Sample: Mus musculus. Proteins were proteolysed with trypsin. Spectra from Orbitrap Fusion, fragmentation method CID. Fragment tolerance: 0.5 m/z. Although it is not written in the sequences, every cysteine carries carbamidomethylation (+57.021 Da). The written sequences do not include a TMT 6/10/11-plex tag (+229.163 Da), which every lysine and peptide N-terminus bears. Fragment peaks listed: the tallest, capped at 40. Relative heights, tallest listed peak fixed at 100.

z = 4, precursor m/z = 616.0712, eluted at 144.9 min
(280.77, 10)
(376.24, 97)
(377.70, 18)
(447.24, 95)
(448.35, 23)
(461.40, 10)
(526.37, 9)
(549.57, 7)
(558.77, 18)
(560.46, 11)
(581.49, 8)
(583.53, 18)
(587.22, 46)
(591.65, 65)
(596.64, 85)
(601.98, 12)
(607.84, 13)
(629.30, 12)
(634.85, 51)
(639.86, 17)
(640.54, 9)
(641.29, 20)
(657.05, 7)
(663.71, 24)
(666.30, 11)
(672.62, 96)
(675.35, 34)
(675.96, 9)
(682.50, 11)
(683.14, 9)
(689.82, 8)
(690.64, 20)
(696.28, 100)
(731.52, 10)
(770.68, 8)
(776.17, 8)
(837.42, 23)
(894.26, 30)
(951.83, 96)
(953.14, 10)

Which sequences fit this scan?
1. MDEGNFKT[Phospho]PDIDLAK - almost certain

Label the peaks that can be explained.
376.24 = y1; 447.24 = y2; 560.46 = y3; 280.77 = y3²⁺; 675.35 = y4; 776.17 = b5; 641.29 = b7²⁺; 731.52 = b8²⁺; 837.42 = b10²⁺; 894.26 = b11²⁺; 951.83 = b12²⁺; 682.50 = b8-H3PO4²⁺; 587.22 = b3-H2O or y12-H3PO4³⁺; 591.65 = precursor-H3PO4⁴⁺; 448.35 = y2+i

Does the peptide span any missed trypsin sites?
1, C-terminal to K7.

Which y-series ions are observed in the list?
y1, y2, y3 and y4.

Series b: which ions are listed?
b5, b7, b8, b10, b11 and b12.

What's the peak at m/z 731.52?
m/z 731.52 is labelled b8²⁺, which refers to the first 8 residues (MDEGNFKT), charge 2+.